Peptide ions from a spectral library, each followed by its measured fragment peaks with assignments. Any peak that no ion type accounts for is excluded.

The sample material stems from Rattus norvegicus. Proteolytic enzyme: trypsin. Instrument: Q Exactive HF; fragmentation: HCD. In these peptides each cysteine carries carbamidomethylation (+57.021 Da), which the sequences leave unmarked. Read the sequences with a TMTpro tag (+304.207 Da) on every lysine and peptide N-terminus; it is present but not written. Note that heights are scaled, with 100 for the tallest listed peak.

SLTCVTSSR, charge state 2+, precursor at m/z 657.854
(158.092,45) y1-NH3
(175.119,100) y1
(245.124,22) y2-NH3
(262.151,15) y2
(305.214,31) whole tag
(332.156,14) y3-NH3
(349.183,15) y3
(361.154,20) int. TCV
(392.246,44) b1
(433.204,15) y4-NH3
(450.231,19) y4
(505.330,27) b2
(549.299,16) y5
(588.367,20) b3-H2O
(606.378,32) b3
(709.328,14) y6
(766.409,45) b4
(810.375,13) y7
(865.477,14) b5
(923.460,14) y8
Certainty: very high, 99%